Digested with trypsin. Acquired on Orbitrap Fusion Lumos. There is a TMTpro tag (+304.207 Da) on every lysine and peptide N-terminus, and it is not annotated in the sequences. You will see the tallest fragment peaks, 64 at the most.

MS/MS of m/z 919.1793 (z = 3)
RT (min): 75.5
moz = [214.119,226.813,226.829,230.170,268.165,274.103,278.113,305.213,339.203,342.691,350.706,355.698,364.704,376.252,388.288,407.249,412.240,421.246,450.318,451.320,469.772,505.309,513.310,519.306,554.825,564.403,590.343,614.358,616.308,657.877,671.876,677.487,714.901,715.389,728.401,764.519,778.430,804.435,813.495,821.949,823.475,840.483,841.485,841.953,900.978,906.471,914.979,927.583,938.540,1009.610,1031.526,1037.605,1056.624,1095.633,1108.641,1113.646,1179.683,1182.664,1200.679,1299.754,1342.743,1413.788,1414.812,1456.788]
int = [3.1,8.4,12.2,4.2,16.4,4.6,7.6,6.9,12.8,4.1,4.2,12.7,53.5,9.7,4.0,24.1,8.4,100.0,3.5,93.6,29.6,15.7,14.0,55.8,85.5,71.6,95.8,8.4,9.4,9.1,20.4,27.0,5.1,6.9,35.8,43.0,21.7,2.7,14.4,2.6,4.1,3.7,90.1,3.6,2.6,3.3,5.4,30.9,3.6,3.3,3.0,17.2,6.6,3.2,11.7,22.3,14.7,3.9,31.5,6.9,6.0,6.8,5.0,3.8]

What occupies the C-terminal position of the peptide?
That is lysine (K).

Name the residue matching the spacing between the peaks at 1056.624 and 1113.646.
The gap comes to 57.022. The residue that fits is glycine (G), residue mass 57.021.

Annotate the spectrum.
| m/z | ion |
|---|---|
| 214.119 | int(NV) |
| 268.165 | int(PVA) |
| 274.103 | int(SGE) |
| 278.113 | int(YN) |
| 305.213 | tag ion |
| 339.203 | int(PVAA) |
| 355.698 | b4-H2O^2 |
| 364.704 | b4^2 |
| 376.252 | b1 |
| 412.240 | b5-H2O^2 |
| 421.246 | b5^2 |
| 451.320 | y1 |
| 469.772 | b6^2 |
| 513.310 | b2 |
| 519.306 | b7^2 |
| 554.825 | b8^2 |
| 564.403 | y2 |
| 590.343 | b9^2 |
| 614.358 | b3 |
| 616.308 | int(PVAAYN) |
| 671.876 | b10^2 |
| 677.487 | y3 |
| 728.401 | b4 |
| 764.519 | y4 |
| 778.430 | b12^2 |
| 821.949 | b13^2 |
| 823.475 | b5-H2O |
| 841.485 | b5 |
| 906.471 | b15-NH3^2 |
| 914.979 | b15^2 |
| 927.583 | y5 |
| 938.540 | b6 |
| 1009.610 | a7 |
| 1037.605 | b7 |
| 1056.624 | y6 |
| 1095.633 | y7-H2O |
| 1108.641 | b8 |
| 1113.646 | y7 |
| 1179.683 | b9 |
| 1182.664 | y8-H2O |
| 1200.679 | y8 |
| 1299.754 | y9 |
| 1342.743 | b10 |
| 1413.788 | y10 |
| 1456.788 | b11 |

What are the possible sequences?
AHTNLPVAAYNVSGEYSLIK - confident, 99%

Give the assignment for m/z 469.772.
The identity of the m/z 469.772 peak is b6^2: the first 6 residues (AHTNLP), charge 2+.

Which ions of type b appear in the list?
b1, b2, b3, b4, b5, b6, b7, b8, b9, b10, b11, b12, b13 and b15.